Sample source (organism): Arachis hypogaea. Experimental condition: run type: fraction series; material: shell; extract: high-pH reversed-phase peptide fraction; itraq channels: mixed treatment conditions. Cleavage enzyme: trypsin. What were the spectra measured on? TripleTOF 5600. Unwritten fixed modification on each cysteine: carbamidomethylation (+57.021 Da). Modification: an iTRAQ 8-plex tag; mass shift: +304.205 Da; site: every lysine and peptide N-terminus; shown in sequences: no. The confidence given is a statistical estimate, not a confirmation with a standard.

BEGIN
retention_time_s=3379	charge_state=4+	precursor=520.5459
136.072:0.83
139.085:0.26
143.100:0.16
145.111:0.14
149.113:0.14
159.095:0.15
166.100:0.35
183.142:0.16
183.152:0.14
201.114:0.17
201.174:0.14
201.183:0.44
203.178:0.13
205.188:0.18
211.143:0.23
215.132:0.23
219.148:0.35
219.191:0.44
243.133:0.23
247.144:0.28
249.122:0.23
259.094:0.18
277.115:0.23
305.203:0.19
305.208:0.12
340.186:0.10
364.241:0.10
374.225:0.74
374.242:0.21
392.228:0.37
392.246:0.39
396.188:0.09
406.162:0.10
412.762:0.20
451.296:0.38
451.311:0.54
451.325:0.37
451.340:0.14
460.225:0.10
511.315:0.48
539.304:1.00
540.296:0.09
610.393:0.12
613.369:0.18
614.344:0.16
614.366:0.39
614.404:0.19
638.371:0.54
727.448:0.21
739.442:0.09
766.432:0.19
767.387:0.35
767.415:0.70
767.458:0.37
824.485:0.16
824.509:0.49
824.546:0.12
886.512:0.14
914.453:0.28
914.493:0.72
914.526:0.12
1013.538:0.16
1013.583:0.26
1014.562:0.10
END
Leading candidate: SFVEFVLEPLYK
How sure: 99%
Other candidates: nothing close
Error: -17.7 ppm
Peak annotations:
136.072,imm Y
305.208,whole tag
340.186,internal LEP
364.241,y3++
392.246,b1
412.762,y4++
451.311,y1
511.315,a2
539.304,b2
610.393,a3
614.366,y2
638.371,b3
727.448,y3
767.415,b4
824.509,y4
914.493,b5
1013.583,b6